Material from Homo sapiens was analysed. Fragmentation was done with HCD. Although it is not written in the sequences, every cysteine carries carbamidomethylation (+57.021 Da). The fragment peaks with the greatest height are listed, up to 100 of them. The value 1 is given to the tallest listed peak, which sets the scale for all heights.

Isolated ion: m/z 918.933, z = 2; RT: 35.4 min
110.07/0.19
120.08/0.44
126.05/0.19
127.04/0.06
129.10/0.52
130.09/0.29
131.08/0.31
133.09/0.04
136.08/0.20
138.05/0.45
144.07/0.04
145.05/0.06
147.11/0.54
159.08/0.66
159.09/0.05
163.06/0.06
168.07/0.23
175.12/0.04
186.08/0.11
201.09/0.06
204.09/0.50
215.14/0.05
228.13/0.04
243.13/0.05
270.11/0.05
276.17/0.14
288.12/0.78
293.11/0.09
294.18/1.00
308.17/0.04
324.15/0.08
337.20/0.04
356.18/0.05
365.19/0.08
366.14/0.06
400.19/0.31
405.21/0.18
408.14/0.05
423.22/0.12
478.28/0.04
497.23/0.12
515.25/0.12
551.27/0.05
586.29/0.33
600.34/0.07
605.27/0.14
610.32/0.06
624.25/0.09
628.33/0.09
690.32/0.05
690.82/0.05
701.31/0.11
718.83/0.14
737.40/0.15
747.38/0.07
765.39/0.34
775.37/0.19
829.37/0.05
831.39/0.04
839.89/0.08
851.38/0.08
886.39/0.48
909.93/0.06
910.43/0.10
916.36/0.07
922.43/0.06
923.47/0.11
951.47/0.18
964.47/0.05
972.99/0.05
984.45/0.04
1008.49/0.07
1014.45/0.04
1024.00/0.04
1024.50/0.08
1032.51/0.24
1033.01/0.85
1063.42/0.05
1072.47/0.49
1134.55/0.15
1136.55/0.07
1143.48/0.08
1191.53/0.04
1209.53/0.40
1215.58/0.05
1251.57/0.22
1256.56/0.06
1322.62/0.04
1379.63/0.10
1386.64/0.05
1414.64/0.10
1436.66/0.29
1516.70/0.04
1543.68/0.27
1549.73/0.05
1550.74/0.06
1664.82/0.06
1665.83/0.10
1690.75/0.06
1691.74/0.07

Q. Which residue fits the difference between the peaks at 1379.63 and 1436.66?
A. The distance between the peaks is 57.03, which fits the residue mass of glycine (G), 57.02.

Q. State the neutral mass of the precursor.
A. 1835.851 Da [(m/z − 1.00728) × 2].

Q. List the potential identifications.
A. SAELGGLHWGQDYEFK (0.99)

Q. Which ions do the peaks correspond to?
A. {"110.07": "imm. H", "120.08": "imm. F", "129.10": "y1-H2O", "130.09": "y1-NH3", "131.08": "a2", "136.08": "imm. Y", "147.11": "y1", "159.08": "b2", "159.09": "imm. W", "201.09": "int. AE", "215.14": "int. EL-CO", "228.13": "int. LGG", "243.13": "int. EL", "270.11": "b3-H2O", "276.17": "y2-H2O", "288.12": "b3", "293.11": "int. YE", "294.18": "y2", "308.17": "int. GLH", "324.15": "int. HW", "365.19": "int. GGLH", "405.21": "y3-H2O", "408.14": "int. DYE", "423.22": "y3", "497.23": "b6-H2O", "515.25": "b6", "586.29": "y4", "600.34": "a7", "605.27": "y9 2+", "610.32": "b7-H2O", "628.33": "b7", "690.32": "y11 2+", "690.82": "y11 2+ M+1", "701.31": "y5", "718.83": "y12 2+", "737.40": "a8", "747.38": "b8-H2O", "765.39": "b8", "775.37": "y13 2+", "829.37": "y6", "831.39": "y14-NH3 2+", "839.89": "y14 2+", "886.39": "y7", "909.93": "precursor-H2O 2+", "910.43": "precursor-H2O 2+ M+1", "923.47": "a9", "951.47": "b9", "1008.49": "b10", "1072.47": "y8", "1136.55": "b11", "1191.53": "y9-H2O", "1209.53": "y9", "1251.57": "b12", "1322.62": "y10", "1379.63": "y11", "1386.64": "a13", "1414.64": "b13", "1436.66": "y12", "1543.68": "b14", "1549.73": "y13", "1550.74": "y13 M+1", "1690.75": "b15", "1691.74": "b15 M+1"}